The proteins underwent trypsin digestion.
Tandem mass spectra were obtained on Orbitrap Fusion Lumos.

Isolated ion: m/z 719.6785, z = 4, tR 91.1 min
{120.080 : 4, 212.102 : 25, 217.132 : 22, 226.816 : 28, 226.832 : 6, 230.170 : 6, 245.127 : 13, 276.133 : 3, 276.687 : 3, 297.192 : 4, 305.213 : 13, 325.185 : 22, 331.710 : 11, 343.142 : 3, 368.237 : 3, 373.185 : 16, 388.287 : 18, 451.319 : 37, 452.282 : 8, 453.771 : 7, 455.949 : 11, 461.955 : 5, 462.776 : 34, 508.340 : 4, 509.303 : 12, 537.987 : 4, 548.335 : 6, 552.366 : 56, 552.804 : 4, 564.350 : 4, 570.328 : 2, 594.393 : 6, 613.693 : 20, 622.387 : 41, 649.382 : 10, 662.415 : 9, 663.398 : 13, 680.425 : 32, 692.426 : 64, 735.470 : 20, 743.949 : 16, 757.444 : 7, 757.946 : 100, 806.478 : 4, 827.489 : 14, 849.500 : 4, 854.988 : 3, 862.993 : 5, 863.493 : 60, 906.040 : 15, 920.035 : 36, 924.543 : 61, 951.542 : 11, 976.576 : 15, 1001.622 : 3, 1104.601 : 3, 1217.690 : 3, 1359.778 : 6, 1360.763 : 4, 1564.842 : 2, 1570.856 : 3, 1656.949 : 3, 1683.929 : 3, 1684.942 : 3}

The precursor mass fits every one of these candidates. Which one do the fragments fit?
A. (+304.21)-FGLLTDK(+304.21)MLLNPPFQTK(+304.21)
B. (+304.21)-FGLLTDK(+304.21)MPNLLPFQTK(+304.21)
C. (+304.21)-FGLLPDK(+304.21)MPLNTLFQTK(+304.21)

Select B ((+304.21)-FGLLTDK(+304.21)MPNLLPFQTK(+304.21)). Matched b and y ions per candidate: 15 for A, 18 for B and 9 for C.

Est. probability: 99%
Peak annotations: 120.080 is immonium F, 212.102 is int. PN, 217.132 is int. PF-CO, 245.127 is int. PF, 276.133 is int. FQ, 276.687 is y2 2+, 305.213 is cleaved tag, 325.185 is int. PNL, 331.710 is y3-H2O 2+, 343.142 is int. MPN, 373.185 is int. PFQ, 451.319 is y1, 452.282 is b1, 453.771 is y5-H2O 2+, 462.776 is y5 2+, 509.303 is b2, 548.335 is int. DK(+304.21), 552.366 is y2, 564.350 is int. K(+304.21)M, 594.393 is a3, 622.387 is b3, 649.382 is int. TDK(+304.21), 662.415 is y3-H2O, 663.398 is y3-NH3, 680.425 is y3, 692.426 is b7 2+, 735.470 is b4, 757.946 is b8 2+, 806.478 is b9 2+, 827.489 is y4, 854.988 is b10-NH3 2+, 863.493 is b10 2+, 920.035 is b11 2+, 924.543 is y5, 951.542 is b6, 976.576 is b12 2+